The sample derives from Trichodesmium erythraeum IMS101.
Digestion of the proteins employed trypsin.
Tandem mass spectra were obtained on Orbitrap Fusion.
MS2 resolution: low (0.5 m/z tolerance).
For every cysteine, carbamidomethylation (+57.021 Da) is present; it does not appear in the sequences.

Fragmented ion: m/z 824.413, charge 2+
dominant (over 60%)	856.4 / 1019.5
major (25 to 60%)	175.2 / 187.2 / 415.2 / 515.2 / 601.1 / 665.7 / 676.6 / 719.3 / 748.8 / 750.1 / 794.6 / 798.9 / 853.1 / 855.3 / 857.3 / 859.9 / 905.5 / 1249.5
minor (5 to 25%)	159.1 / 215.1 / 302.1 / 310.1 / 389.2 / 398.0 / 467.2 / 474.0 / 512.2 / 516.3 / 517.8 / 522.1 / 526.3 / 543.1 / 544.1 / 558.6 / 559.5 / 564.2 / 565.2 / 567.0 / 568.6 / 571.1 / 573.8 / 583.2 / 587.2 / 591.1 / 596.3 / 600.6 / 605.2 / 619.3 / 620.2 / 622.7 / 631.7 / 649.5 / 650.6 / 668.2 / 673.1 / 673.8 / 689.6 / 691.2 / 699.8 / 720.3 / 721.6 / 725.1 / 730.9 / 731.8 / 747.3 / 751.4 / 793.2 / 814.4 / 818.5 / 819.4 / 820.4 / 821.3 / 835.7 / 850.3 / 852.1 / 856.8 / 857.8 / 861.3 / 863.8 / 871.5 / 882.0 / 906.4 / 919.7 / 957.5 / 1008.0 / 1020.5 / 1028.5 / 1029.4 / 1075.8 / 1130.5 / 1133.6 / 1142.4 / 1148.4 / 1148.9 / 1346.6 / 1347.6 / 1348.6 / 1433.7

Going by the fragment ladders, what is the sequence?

The neutral mass is 1646.811 Da for the 2+ precursor at m/z 824.413.

y series, read from the C-terminus, starting from water plus a proton (19.018):
y1 175.2: +156.2 = R
y3 389.2: +214.0 = tentatively D + V, or L/I + T, order unknown
y5 605.2: +216.0 = tentatively D + T, or E + S, order unknown
y6 719.3: +114.1 = N
y7 818.5: +99.2 = V
y8 905.5: +87.0 = S
y9 1019.5: +114.0 = N
y10 1148.4: +128.9 = E
y11 1249.5: +101.1 = T
y12 1346.6: +97.1 = P
y13 1433.7: +87.1 = S
Gap between the last y ion and the whole peptide (MH+): 214.1 = tentatively D + V, or L/I + T, order unknown

Here is the b series, read from the N-terminus and starting from a proton (1.007):
b2 215.1: +214.1 = tentatively D + V, or L/I + T, order unknown
b3 302.1: +87.0 = S
b ion 1130.5: +828.4 = a stretch that the mass alone does not identify

From b 1130.5, y 605.2 and the neutral mass: 86.9 = S
From b 1130.5, y 389.2 and the neutral mass: 129.1 = E

That gives <gap 214.1>SPTENSVNSE<gap 214.0>R; these steps do not settle the rest.

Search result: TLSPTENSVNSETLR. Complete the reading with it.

214.1 Da is TL, whose residues add up to 214.132.
214.0 Da is TL, whose residues add up to 214.132.
Calculated mass 1646.811 Da; observed 1646.811 Da.

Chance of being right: 99%
Marked peaks:
  1019.5 y9
  187.2 a2
  905.5 y8
  1249.5 y11
  175.2 y1
  719.3 y6
  1148.4 y10
  1020.5 y9 M+1
  1346.6 y12
  673.8 y12(2+)
  906.4 y8 M+1
  1347.6 y12 M+1
  1130.5 b11
  818.5 y7
  389.2 y3
  1433.7 y13
  302.1 b3
  720.3 y6 M+1
  215.1 b2
  605.2 y5